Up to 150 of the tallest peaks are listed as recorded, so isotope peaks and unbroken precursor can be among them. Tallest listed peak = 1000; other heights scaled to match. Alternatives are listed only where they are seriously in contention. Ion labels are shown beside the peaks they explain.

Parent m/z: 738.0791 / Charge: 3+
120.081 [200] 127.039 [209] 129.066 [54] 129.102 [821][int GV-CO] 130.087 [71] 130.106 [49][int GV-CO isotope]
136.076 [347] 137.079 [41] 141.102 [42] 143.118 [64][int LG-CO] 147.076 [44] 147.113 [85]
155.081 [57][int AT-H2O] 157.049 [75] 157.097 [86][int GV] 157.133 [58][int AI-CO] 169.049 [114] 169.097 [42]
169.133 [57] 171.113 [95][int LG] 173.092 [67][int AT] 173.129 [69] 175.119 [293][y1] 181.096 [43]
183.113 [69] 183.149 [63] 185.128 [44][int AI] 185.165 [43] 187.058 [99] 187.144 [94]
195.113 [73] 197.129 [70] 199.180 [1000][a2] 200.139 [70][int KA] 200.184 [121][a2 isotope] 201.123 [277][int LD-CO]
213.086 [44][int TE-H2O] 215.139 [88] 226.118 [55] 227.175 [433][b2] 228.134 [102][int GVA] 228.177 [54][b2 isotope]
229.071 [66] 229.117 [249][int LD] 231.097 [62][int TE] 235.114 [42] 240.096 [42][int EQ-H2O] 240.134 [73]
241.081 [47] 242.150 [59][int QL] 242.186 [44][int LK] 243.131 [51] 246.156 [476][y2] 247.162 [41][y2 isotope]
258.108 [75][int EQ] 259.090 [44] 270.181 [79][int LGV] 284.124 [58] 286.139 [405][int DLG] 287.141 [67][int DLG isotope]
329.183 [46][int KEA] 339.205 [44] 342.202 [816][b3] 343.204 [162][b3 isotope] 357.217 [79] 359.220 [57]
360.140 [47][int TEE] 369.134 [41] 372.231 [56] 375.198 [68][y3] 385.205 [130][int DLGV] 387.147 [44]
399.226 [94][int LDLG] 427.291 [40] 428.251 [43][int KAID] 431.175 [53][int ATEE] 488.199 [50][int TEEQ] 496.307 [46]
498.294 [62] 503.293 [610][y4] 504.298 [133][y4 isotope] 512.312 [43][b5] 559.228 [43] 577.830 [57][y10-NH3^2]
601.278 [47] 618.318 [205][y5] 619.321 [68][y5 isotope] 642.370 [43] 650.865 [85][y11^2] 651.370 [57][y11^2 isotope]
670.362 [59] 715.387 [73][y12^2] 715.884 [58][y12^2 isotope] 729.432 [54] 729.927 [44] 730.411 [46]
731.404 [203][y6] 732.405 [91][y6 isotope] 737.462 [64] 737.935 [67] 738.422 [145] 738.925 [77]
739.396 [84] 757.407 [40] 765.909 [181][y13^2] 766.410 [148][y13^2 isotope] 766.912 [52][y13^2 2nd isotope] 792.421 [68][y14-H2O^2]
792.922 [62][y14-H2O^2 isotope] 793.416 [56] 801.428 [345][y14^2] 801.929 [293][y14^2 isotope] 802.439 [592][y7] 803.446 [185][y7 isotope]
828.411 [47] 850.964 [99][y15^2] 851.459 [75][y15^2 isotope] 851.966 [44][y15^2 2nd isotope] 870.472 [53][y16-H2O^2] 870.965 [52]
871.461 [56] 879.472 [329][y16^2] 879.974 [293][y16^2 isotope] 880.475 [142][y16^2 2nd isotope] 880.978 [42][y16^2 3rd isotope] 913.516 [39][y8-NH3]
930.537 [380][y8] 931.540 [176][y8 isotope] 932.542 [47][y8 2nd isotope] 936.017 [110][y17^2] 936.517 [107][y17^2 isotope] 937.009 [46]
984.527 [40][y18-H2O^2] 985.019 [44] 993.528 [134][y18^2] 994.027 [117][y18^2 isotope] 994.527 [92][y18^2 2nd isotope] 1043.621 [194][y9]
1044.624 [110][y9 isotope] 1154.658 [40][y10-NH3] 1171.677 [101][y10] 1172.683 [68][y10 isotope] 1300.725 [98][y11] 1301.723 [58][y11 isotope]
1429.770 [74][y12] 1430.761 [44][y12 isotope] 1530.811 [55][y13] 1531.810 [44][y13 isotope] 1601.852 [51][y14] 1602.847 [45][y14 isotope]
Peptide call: LLDLGVATEEQLKAIDKEAR
Conf.: 99%
Modified residues: none; Formula: C96H166N26O33; Calculated monoisotopic mass: 2211.2111 Da; Bonds covered: 18 of 19; Observed mass: 2211.215 Da; Order not fixed by the main ion series: none

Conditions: Digested with trypsin. Tandem mass spectra were obtained on Q Exactive by means of HCD fragmentation.